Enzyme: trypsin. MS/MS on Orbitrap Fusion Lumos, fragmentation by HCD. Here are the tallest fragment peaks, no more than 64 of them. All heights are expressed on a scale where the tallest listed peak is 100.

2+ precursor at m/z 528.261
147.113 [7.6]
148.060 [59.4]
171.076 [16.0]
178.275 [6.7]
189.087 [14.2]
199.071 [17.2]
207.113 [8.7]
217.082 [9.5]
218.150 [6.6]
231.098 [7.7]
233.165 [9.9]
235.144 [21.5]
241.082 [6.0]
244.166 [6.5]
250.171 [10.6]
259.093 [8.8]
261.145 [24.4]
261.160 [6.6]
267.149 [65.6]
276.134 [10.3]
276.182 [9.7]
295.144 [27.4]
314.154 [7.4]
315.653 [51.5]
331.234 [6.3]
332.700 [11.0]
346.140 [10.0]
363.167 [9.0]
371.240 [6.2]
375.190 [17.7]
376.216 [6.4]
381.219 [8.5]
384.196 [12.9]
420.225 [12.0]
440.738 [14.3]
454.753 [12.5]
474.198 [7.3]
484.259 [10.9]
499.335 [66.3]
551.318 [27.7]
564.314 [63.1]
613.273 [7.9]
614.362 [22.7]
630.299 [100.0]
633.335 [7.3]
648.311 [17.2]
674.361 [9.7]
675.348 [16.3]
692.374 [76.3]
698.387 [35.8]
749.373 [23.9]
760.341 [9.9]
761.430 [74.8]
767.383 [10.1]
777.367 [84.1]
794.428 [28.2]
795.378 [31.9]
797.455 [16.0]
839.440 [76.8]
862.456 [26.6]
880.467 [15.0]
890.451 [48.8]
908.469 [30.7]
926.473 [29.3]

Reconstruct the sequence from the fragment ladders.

Neutral precursor mass: 1054.507 Da, from m/z 528.261 at charge 2+.

The y ladder begins at 19.018 (water plus a proton) and is read from the C-terminus:
y1 148.060: +129.042 = E
y2 261.145: +113.085 = L/I
y4 564.314: +303.169 = a gap that may be F + R (this step gives no order)
y5 692.374: +128.060 = Q
y6 839.440: +147.066 = F
y7 926.473: +87.033 = S
Last y ion to MH+: 129.04 = E

The b series goes from the N-terminus, and its starting value is a proton (1.007):
b2 217.082: +216.075 = a gap that may be D + T, or E + S (this step gives no order)
b 648.311: +431.229 = an unread stretch
b 795.378: +147.067 = F
b 908.469: +113.091 = L/I
Step from the last b ion to MH+ less water: 129.04 = E

The complement of y 564.314 lies 156.10 from b 648.311: R

ESFQRFLE matches; calculated mass 1054.508 Da. Telling L from I takes more than these masses.

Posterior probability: 99%
Matched peaks:
| m/z | ion |
|---|---|
| 148.060 | y1 |
| 261.145 | y2 |
| 564.314 | y4 |
| 692.374 | y5 |
| 839.440 | y6 |
| 420.225 | y6^2 |
| 926.473 | y7 |
| 217.082 | b2 |
| 648.311 | b5 |
| 795.378 | b6 |
| 908.469 | b7 |
| 674.361 | y5-H2O |
| 675.348 | y5-NH3 |
| 199.071 | b2-H2O |
| 346.140 | b3-H2O |
| 474.198 | b4-H2O |
| 630.299 | b5-H2O |
| 315.653 | b5-H2O^2 |
| 777.367 | b6-H2O |
| 890.451 | b7-H2O |
| 189.087 | a2 |
| 767.383 | a6 |
| 880.467 | a7 |
| 233.165 | internal FL-CO |
| 261.160 | internal FL |
| 276.134 | internal FQ |
| 363.167 | internal SFQ |